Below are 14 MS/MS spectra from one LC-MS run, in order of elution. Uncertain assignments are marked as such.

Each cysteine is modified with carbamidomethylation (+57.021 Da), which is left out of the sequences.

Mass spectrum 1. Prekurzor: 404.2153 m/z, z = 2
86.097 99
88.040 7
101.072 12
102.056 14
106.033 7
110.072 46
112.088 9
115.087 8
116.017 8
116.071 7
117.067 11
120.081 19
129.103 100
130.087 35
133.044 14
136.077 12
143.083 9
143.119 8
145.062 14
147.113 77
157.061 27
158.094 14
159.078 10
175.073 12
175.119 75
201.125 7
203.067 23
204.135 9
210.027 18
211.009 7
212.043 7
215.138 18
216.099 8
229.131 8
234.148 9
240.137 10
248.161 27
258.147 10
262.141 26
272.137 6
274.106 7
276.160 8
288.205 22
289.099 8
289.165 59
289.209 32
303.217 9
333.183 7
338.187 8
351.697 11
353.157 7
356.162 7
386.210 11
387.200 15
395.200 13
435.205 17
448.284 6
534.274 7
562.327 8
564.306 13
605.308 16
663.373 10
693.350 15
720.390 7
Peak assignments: 147.113 is y1 +K, 248.161 is y2 +T, 448.284 is y4 +TV, 562.327 is y5 +N, 663.373 is y6 +T, 720.390 is y7 +G, 145.062 is b2 +SG, 129.103 is y1-H2O, 130.087 is y1-NH3, 351.697 is y7-H2O++, 117.067 is a2
Peptide call: SGTNTVTK - 0.95
Matched intensity: 26% | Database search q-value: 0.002 | Protein match: 60S ribosomal protein L7a (RpL7A, Q5UAT3) | Measured neutral mass: 806.416 Da

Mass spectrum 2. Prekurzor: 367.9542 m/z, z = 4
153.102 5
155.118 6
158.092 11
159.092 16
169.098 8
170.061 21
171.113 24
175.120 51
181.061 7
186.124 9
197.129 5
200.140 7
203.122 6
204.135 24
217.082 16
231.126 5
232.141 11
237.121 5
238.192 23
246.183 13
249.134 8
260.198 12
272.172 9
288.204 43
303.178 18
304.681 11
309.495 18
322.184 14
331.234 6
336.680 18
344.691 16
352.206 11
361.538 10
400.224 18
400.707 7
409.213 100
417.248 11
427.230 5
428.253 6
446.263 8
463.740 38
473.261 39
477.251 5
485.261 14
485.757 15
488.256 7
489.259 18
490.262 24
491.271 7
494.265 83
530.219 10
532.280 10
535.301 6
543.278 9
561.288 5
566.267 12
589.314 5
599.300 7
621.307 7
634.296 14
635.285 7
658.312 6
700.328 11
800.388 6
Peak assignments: 175.120 is y1 +R, 232.141 is y2 +G, 427.230 is y8++, 491.271 is y9++ +K, 361.538 is y10+++ +T, 158.092 is y1-NH3
Peptide call: RETTKVDPPVNGR - 0.25 or DTVKANLKNYFR - 0.20
More than one peptide fits the precursor and some of the fragments.
Measured neutral mass: 1467.788 Da

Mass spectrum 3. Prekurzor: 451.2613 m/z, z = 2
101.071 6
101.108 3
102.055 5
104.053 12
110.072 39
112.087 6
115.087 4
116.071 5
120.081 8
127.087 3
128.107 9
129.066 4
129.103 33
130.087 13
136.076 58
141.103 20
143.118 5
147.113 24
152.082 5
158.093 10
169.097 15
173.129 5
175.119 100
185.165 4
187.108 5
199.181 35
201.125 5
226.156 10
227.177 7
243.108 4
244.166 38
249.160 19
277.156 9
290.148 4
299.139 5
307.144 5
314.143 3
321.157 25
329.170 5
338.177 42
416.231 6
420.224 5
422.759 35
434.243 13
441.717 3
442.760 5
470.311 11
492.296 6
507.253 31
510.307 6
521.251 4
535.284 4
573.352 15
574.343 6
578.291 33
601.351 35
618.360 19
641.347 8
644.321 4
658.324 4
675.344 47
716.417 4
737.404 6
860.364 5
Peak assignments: 175.119 is y1 +R, 420.224 is y4 +SSA, 507.253 is y5 +S, 578.291 is y6 +A, 675.344 is y7 +P, 338.177 is y7++, 227.177 is b2 +LL, 158.093 is y1-NH3, 658.324 is y7-NH3, 329.170 is y7-H2O++, 199.181 is a2, 112.087 is R-NH3 immonium
Peptide call: LLPASSSAR - 0.80
Measured neutral mass: 900.508 Da

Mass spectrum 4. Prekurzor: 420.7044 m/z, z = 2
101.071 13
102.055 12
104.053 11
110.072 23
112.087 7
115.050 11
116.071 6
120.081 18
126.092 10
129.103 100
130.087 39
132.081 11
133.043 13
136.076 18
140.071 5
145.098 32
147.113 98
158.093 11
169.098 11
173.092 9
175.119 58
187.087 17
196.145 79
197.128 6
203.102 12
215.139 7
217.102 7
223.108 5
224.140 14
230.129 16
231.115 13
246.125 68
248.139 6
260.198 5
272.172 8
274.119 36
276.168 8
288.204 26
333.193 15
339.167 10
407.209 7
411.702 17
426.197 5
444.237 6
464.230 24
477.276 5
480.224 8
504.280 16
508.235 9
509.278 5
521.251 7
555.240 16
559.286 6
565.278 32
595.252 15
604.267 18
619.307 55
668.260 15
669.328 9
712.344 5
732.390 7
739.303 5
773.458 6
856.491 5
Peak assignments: 175.119 is y1 +R, 276.168 is y2 +T, 407.209 is y3 +M, 464.230 is y4 +G, 565.278 is y5 +T, 712.344 is y6 +F, 158.093 is y1-NH3, 101.071 is a1, 248.139 is a2, 411.702 is p-H2O++, 104.053 is M immonium, 112.087 is R-NH3 immonium, 120.081 is F immonium
Peptide call: QFTGMTR - 0.95
Matched intensity: 19% | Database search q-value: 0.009 | Measured neutral mass: 839.394 Da

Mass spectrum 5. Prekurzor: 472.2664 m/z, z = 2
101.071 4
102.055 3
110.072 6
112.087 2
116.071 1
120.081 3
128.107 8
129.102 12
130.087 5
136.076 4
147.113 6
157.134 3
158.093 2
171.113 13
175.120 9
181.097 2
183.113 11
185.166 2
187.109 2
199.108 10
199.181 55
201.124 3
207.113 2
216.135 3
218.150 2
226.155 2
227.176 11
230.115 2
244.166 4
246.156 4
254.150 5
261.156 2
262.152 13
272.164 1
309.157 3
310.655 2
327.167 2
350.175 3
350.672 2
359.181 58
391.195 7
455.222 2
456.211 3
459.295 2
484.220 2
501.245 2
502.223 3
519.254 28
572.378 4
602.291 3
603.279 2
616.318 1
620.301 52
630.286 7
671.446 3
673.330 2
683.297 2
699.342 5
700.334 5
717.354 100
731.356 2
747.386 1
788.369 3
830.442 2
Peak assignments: 175.120 is y1 +R, 262.152 is y2 +S, 391.195 is y3 +E, 519.254 is y4 +Q, 620.301 is y5 +T, 310.655 is y5++, 717.354 is y6 +P, 359.181 is y6++, 830.442 is y7 +L, 227.176 is b2 +LL, 158.093 is y1-NH3, 501.245 is y4-H2O, 502.223 is y4-NH3, 602.291 is y5-H2O, 603.279 is y5-NH3, 699.342 is y6-H2O, 700.334 is y6-NH3, 350.175 is y6-H2O++, 350.672 is y6-NH3++, 199.181 is a2, 171.113 is internal-PT-CO, 181.097 is internal-PT-H2O, 199.108 is internal-PT, 230.115 is internal-TQ, 309.157 is internal-PTQ-H2O, 327.167 is internal-PTQ, 456.211 is internal-PTQE, 101.071 is Q immonium, 102.055 is E immonium, 112.087 is R-NH3 immonium
Peptide call: LLPTQESR - 0.98
Matched intensity: 77% | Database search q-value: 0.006 | Measured neutral mass: 942.518 Da

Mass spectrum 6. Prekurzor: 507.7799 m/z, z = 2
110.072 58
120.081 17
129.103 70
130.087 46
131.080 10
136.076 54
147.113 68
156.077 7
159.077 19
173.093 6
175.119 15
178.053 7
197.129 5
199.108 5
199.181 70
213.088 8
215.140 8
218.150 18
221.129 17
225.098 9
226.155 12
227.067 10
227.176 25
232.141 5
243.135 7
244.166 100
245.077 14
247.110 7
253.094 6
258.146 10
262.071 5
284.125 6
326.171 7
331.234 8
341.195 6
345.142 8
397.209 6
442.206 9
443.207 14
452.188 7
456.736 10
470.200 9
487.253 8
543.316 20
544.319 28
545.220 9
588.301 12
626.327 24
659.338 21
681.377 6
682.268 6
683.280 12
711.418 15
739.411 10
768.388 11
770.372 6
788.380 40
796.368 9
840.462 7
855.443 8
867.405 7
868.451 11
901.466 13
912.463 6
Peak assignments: 147.113 is y1 +K, 244.166 is y2 +P, 487.253 is y5 +AGD, 588.301 is y6 +T, 659.338 is y7 +A, 788.380 is y8 +E, 901.466 is y9 +L, 227.176 is b2 +IL, 868.451 is b9, 129.103 is y1-H2O, 130.087 is y1-NH3, 226.155 is y2-H2O, 770.372 is y8-H2O, 199.181 is a2, 345.142 is internal-TAGD
Peptide call: ILEATAGDPK - 0.98
Matched intensity: 47% | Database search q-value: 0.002 | Measured neutral mass: 1013.545 Da

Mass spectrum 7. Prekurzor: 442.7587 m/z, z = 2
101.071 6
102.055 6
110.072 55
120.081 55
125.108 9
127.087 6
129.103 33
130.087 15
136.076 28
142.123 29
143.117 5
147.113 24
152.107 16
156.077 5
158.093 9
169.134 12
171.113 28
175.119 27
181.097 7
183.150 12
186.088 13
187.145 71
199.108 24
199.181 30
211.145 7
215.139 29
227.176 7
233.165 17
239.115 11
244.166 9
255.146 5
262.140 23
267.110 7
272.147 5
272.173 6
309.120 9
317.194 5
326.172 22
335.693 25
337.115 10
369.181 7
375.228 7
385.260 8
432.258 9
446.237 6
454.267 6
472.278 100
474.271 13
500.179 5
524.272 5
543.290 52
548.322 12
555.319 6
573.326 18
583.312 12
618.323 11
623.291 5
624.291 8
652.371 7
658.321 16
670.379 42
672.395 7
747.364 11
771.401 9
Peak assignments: 147.113 is y1 +K, 262.140 is y2 +D, 375.228 is y3 +L, 472.278 is y4 +P, 573.326 is y5 +T, 670.379 is y6 +P, 335.693 is y6++, 215.139 is b2 +LT, 129.103 is y1-H2O, 130.087 is y1-NH3, 454.267 is y4-H2O, 555.319 is y5-H2O, 652.371 is y6-H2O, 187.145 is a2, 326.172 is internal-PLD, 524.272 is internal-PTPLD
Peptide call: LTPTPLDK - 0.95
Matched intensity: 39% | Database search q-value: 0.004 | Measured neutral mass: 883.503 Da

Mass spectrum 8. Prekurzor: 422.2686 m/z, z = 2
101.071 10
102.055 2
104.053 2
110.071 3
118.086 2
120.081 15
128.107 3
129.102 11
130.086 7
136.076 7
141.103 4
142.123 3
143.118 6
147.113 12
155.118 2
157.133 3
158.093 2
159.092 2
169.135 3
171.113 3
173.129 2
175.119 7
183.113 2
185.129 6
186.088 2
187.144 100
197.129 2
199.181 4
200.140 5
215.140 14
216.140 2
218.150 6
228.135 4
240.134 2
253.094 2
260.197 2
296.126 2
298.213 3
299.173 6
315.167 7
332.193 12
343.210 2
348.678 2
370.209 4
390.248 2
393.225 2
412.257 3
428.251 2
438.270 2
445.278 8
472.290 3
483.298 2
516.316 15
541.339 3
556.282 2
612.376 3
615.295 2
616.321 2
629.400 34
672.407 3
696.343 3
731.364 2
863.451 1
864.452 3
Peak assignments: 147.113 is y1 +K, 218.150 is y2 +A, 332.193 is y3 +N, 445.278 is y4 +L, 516.316 is y5 +A, 629.400 is y6 +L, 215.140 is b2 +TI, 129.102 is y1-H2O, 130.086 is y1-NH3, 200.140 is y2-H2O, 315.167 is y3-NH3, 428.251 is y4-NH3, 612.376 is y6-NH3, 197.129 is b2-H2O, 187.144 is a2, 157.133 is internal-LA-CO, 158.093 is internal-NA-CO, 185.129 is internal-LA, 186.088 is internal-NA, 228.135 is internal-LN, 298.213 is internal-ILA, 299.173 is internal-ALN, 370.209 is internal-ALNA, 412.257 is internal-LALN
Peptide call: TILALNAK - 0.98
Matched intensity: 68% | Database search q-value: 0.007 | Measured neutral mass: 842.523 Da

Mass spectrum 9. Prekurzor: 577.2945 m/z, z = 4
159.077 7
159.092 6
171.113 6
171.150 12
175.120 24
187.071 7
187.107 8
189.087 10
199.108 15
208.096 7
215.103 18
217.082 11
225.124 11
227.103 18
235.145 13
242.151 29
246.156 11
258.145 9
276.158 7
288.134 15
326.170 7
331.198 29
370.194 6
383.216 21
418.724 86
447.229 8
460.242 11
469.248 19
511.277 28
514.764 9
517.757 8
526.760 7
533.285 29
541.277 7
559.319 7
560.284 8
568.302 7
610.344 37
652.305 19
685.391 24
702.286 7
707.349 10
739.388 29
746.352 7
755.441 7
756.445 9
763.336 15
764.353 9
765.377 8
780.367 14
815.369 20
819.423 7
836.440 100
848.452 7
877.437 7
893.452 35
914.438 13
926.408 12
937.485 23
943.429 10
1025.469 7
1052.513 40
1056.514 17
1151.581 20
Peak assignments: no assignments
Peptide call: not identified
Measured neutral mass: 2305.149 Da

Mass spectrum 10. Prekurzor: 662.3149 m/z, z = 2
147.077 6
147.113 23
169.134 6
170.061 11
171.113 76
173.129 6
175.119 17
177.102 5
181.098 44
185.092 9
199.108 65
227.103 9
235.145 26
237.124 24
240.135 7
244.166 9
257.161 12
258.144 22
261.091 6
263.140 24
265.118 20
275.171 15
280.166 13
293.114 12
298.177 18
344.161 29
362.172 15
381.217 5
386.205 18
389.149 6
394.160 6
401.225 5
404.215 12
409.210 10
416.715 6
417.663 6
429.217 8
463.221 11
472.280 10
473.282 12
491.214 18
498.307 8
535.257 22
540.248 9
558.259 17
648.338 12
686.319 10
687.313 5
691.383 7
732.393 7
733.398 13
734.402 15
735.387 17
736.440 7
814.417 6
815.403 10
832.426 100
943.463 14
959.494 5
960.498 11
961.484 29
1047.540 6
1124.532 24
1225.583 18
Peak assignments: 147.113 is y1 +K, 691.383 is y6, 1047.540 is y9 +QDI
Peptide call: M[+15.9949]EQDIGSWTLK - 0.25
Measured neutral mass: 1322.615 Da

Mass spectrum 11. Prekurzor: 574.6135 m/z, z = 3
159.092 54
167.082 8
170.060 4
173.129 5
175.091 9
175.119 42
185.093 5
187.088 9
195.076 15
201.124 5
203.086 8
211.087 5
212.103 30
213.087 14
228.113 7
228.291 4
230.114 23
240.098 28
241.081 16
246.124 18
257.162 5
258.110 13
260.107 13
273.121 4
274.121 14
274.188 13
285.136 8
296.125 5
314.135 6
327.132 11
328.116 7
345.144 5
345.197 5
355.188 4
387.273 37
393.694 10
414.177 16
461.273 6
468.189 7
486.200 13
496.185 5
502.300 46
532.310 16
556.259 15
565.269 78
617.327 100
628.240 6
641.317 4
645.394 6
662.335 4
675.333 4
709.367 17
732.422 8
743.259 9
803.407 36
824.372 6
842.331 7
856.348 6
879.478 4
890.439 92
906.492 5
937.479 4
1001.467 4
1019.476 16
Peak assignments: no assignments
Peptide call: none found
Measured neutral mass: 1720.819 Da
A peptide near this m/z would explain some peaks: QESWDDLVR [z=2] - 175.119 is y1, 258.110 is b2, 274.188 is y2, 387.273 is y3, 502.300 is y4, 617.327 is y5, 803.407 is y6, 890.439 is y7, 1019.476 is y8

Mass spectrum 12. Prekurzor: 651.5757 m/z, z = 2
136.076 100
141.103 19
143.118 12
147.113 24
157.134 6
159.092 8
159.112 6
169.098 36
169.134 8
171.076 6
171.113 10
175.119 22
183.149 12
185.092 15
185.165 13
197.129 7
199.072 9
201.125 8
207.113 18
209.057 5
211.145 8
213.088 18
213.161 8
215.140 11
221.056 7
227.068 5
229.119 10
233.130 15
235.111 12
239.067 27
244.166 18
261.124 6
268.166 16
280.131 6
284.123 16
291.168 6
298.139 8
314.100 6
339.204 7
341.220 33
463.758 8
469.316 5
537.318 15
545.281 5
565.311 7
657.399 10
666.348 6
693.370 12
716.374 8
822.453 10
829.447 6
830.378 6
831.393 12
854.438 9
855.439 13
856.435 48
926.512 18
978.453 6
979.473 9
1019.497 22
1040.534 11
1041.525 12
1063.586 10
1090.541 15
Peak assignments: no assignments
Peptide call: no reliable match
Measured neutral mass: 1301.137 Da

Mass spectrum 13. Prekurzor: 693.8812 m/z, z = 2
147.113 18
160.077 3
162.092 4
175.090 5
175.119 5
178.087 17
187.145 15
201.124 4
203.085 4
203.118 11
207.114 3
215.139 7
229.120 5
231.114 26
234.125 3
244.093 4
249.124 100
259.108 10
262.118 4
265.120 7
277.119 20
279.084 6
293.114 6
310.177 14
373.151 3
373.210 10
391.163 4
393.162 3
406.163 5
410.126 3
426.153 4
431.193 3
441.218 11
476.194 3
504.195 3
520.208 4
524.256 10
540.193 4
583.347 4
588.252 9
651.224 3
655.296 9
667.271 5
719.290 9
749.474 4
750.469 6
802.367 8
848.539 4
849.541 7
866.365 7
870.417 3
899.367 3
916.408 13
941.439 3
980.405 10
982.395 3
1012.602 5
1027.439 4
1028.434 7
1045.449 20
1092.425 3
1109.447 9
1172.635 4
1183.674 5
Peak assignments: 147.113 is y1 +K, 373.210 is y3 +PE, 583.347 is y5 +PI, 1172.635 is y10, 215.139 is b2 +TI, 187.145 is a2
Peptide call: TIFAEIEPIPEK - 0.25
Measured neutral mass: 1385.748 Da

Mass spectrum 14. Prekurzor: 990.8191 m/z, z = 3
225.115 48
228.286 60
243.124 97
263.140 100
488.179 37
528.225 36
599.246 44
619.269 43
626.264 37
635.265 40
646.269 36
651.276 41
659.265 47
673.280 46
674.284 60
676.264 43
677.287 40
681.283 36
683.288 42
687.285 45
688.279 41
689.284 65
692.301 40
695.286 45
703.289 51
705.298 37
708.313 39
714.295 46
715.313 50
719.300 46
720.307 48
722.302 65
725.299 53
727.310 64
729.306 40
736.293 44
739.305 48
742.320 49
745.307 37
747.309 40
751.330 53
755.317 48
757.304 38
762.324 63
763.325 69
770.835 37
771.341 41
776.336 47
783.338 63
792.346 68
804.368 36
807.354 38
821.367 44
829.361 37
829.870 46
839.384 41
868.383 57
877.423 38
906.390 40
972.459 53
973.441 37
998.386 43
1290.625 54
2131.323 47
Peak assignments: no assignments
Peptide call: no reliable match
Measured neutral mass: 2969.435 Da

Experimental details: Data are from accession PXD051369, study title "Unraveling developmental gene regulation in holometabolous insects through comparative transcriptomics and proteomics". Biological source: Bombyx mori. Recorded for this sample: material: whole animal; time: pupa, day 3 post-pupation; stage: pupa. enzyme=trypsin. Acquisition details: instrument Orbitrap Exploris 480, fragmentation HCD.